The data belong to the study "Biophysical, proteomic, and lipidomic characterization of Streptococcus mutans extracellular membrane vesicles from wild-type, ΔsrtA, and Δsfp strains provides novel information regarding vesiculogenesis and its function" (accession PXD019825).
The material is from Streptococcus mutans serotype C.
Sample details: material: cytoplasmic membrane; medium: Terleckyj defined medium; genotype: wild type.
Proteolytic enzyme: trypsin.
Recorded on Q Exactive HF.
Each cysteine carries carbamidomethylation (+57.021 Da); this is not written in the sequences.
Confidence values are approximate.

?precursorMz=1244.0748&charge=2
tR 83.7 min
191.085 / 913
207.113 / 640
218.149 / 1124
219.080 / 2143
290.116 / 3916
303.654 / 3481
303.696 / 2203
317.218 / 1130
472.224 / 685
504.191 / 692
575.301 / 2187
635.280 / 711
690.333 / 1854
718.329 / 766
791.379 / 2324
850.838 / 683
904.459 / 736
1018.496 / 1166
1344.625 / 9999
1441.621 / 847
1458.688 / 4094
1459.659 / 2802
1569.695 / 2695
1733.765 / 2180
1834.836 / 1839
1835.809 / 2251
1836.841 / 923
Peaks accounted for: 218.149 -> y2+ +AK | 317.218 -> y3+ +V | 575.301 -> y5+ +EE | 690.333 -> y6+ +D | 791.379 -> y7+ +T | 904.459 -> y8+ +L | 1018.496 -> y9+ +N | 1344.625 -> y12+ +PND | 1458.688 -> y13+ +N | 1733.765 -> y15+ +FQ | 1834.836 -> y16+ +T | 219.080 -> b2+ +SM | 290.116 -> b3+ +A | 1441.621 -> y13-NH3+ | 1569.695 -> y14-NH3+ | 635.280 -> b6-H2O+ | 191.085 -> a2+
Hits:
  SMAYSLTFQNPNDNLTDEEVAK [99%]
Calculated mass: 2486.1271 Da
Error: +3.2 ppm
Bond coverage: 13 of 21
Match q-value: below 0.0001
Residues the ladder does not order: S1-M2, Y4-L6, F8-Q9, P11-D13, A21-K22